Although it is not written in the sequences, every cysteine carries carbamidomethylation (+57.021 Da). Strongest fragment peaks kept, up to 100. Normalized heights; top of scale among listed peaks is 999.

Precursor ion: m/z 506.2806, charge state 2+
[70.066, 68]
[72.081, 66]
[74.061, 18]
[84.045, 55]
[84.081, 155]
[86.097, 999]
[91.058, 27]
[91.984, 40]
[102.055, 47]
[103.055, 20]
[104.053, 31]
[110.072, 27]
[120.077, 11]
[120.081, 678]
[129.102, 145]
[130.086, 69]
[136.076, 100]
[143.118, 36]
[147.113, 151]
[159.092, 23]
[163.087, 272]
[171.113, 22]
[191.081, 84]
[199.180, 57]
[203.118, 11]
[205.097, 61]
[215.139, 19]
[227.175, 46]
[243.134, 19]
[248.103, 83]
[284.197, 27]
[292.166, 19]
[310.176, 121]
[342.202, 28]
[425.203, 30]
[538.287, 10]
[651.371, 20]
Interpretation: (+43.01)-FGILLDYK (prob. 0.90)
Formula: C49H74N10O13
Matched intensity: 85%
Bonds covered: 7 of 7
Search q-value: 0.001
Measured neutral mass: 1010.547 Da
Order not shown by the fragments: none
Labelled peaks: 84.081 (Imm-K-NH3) | 86.097 (Imm-L/I) | 120.081 (Imm-F) | 129.102 (y1-H2O) | 130.086 (y1-NH3) | 136.076 (Imm-Y) | 143.118 (internal GI-CO) | 147.113 (y1) | 163.087 (a1) | 171.113 (internal GI) | 191.081 (b1) | 199.180 (internal IL-CO) | 227.175 (internal IL) | 248.103 (b2) | 284.197 (internal GIL) | 292.166 (y2-H2O) | 310.176 (y2) | 342.202 (internal LLD) | 425.203 (y3) | 538.287 (y4) | 651.371 (y5)

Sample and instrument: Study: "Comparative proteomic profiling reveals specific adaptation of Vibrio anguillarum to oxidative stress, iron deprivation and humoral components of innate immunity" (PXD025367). Sample conditions: organism: Vibrio anguillarum. The digest was prepared with trypsin. The measurements used Q Exactive as the mass spectrometer and HCD for fragmentation.